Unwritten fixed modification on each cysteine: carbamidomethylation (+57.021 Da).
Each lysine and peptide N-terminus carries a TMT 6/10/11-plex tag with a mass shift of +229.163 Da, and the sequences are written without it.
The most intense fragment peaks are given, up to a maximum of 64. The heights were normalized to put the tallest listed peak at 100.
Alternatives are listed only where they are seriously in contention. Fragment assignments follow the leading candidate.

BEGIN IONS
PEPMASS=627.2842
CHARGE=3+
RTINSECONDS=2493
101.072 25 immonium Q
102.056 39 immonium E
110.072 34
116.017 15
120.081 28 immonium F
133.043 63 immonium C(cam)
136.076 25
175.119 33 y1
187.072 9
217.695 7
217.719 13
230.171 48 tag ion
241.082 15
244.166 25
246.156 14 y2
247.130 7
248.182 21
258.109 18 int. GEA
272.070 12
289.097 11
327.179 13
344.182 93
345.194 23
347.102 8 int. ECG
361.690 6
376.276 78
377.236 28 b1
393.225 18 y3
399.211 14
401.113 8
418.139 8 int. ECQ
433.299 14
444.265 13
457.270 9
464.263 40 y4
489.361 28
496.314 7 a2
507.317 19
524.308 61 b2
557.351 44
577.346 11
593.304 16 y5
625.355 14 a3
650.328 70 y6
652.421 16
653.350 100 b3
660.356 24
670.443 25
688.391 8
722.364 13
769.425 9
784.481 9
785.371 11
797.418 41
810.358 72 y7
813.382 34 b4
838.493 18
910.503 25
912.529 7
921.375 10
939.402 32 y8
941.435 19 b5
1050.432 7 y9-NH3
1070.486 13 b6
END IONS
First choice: FFECQECGEAFAR
Probability correct: 0.99
Other possibilities: none in contention
Modifications: only the fixed ones; Calculated monoisotopic mass: 1878.8232 Da; Backbone bonds with an ion: 12 of 12; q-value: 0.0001; Protein match: Paternally-expressed gene 3 protein (Peg3, A0A8I5Y6D0); Taxon: Rattus norvegicus; Neutral mass: 1878.831 Da

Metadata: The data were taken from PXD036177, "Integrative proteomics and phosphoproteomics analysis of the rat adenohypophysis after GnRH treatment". Biological source: Rattus norvegicus. The sample: material: adenohypophysis; multiplexed conditions: negative control and GnRH (gonadorelin) treated. Proteins were digested with trypsin. Precursors were fragmented using HCD; instrument: Q Exactive HF.